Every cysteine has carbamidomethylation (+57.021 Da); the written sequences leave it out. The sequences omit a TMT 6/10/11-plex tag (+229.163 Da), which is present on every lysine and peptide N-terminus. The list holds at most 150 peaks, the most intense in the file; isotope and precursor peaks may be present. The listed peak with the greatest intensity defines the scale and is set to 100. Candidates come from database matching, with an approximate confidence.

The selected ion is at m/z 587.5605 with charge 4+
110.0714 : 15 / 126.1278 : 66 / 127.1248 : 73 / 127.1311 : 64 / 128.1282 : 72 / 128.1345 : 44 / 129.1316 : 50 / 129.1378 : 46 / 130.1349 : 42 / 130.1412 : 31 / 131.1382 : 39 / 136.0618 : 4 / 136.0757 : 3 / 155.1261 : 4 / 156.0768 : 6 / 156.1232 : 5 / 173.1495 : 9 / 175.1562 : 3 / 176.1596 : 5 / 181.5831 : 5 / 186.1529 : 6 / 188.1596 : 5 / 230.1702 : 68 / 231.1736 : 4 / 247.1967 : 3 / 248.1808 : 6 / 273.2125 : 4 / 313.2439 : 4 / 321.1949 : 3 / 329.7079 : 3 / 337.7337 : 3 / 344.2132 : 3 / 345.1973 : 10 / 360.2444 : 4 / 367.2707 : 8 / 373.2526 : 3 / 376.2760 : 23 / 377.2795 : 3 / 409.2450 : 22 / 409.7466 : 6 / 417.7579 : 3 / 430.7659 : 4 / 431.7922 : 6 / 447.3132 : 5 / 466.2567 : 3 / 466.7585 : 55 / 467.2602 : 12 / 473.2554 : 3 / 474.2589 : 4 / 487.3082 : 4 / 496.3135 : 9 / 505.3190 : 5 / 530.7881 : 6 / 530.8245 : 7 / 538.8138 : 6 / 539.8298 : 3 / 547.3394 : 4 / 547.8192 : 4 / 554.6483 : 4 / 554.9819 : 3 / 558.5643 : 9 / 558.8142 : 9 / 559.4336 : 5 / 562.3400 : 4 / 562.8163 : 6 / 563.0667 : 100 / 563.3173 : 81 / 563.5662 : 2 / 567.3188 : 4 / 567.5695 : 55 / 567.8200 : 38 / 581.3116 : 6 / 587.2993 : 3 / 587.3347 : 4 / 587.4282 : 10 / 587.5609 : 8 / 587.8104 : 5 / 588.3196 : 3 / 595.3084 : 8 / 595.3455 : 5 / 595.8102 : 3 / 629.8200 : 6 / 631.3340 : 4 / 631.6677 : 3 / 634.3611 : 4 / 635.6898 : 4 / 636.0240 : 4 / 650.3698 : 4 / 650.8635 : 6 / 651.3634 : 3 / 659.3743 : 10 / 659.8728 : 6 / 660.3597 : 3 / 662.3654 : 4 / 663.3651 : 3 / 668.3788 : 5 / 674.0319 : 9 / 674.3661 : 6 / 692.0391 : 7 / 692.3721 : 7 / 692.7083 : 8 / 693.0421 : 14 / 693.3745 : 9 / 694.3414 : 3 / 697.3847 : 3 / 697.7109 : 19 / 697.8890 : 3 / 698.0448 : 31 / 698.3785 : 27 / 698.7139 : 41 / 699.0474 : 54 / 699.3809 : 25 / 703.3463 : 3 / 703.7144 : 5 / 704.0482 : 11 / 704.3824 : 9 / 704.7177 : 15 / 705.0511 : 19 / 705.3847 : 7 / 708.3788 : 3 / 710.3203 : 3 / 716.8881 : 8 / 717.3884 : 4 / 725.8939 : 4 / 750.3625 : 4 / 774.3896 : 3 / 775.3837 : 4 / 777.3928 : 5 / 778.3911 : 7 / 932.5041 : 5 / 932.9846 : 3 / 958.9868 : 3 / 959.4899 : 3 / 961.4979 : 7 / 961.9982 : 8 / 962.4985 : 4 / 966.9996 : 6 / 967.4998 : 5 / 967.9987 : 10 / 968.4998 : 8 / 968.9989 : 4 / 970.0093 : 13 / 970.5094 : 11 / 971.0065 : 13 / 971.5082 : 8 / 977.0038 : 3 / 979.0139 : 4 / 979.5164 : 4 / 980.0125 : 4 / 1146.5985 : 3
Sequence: DKDDQES[Phospho]EEKK
Confidence: 99%
Calculated monoisotopic mass: 2346.2127 Da
Mass error: +0.1 ppm
Matched intensity: 55%
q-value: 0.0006
From protein: Putative tRNA (cytidine(32)/guanosine(34)-2'-O)-methyltransferase (PF3D7_0908600, Q8I365)
Protein positions: 339-349
Species: Plasmodium falciparum
Observed mass: 2346.213 Da
Annotation:
| m/z | ion |
|---|---|
| 126.13 | tag reporter |
| 127.12 | tag reporter |
| 127.13 | tag reporter |
| 128.13 | tag reporter |
| 128.13 | tag reporter |
| 129.13 | tag reporter |
| 129.14 | tag reporter |
| 130.13 | tag reporter |
| 130.14 | tag reporter |
| 131.14 | tag reporter |
| 230.17 | intact tag |
| 231.17 | intact tag iso1 |
| 345.20 | b1 |
| 367.27 | y2++ |
| 376.28 | y1 |
| 377.28 | y1 iso1 |
| 409.25 | b3++ |
| 409.75 | b3++ iso1 |
| 431.79 | y3++ |
| 466.76 | b4++ |
| 467.26 | b4++ iso1 |
| 487.31 | y4-H2O++ |
| 496.31 | y4++ |
| 530.79 | b5++ |
| 530.82 | y5-H3PO4++ |
| 563.07 | p-H3PO4++++ |
| 563.32 | p-H3PO4++++ iso1 |
| 563.57 | p-H3PO4++++ iso2 |
| 587.56 | p++++ |
| 587.81 | p++++ iso1 |
| 588.32 | int KDD |
| 595.31 | b6++ |
| 595.35 | y6-H3PO4++ |
| 595.81 | b6++ iso1 |
| 629.82 | b7-H3PO4++ |
| 659.37 | y7-H3PO4++ |
| 659.87 | y7-H3PO4++ iso1 |
| 694.34 | b8-H3PO4++ |
| 716.89 | y8-H3PO4++ |
| 717.39 | y8-H3PO4++ iso1 |
| 932.50 | b4 |

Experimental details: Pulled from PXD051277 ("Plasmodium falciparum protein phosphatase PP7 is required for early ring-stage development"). Sampled organism(s): Plasmodium falciparum 3D7. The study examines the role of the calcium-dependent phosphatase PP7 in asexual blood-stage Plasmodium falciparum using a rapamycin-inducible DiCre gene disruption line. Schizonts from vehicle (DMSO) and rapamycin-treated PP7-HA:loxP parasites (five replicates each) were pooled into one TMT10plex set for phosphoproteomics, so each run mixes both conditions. The sample: strain: 3D7 DiCre PP7-HA:loxP; material: schizonts (saponin-lysed parasite pellet); medium: RPMI 1640 with Albumax II in human erythrocytes; extract: SMOAC phosphopeptide enrichment, basic reversed-phase fractionation; tmt channels: vehicle (DMSO) vs rapamycin-induced PP7 disruption, 5 each; fraction: fraction 4. The protease used was trypsin. Precursors were fragmented using HCD; instrument: Orbitrap Eclipse.